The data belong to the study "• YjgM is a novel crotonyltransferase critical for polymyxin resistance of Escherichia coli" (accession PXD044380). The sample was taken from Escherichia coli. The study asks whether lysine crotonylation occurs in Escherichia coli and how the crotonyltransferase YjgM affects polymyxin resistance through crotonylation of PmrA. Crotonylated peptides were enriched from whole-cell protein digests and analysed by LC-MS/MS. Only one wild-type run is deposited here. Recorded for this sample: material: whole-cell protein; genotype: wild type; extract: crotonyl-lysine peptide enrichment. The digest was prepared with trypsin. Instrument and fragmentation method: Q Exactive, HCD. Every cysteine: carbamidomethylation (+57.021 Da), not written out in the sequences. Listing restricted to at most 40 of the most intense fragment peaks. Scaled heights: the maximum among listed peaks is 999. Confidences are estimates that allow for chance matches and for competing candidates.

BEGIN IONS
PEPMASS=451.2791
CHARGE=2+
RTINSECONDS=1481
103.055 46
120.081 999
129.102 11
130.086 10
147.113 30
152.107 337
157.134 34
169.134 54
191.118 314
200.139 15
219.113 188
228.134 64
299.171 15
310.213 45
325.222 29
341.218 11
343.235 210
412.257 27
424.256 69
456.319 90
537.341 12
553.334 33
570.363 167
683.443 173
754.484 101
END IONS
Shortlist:
1. FAINLK[Crotonyl]K (confidence 99%)
Calculated monoisotopic mass: 900.5433 Da
Precursor error: +0.4 ppm
Intensity explained: 85%
From protein: Trigger factor (tig, P0A851)
Residues: 233-239
Order taken from the database: none
Fragment matches:
ion	m/z
imm F	120.081
a2	191.118
y2	343.235
b2	219.113
y5	683.443
y4	570.363
y6	754.484
y3	456.319
internal NLK[Crotonyl]	424.256
internal IN	228.134
internal LK[Crotonyl]	310.213
y4-NH3	553.334
y1	147.113
y2-H2O	325.222
internal AINL	412.257
internal AIN	299.171
internal IN-CO	200.139
internal INLK[Crotonyl]	537.341
internal INL	341.218
y1-H2O	129.102
y1-NH3	130.086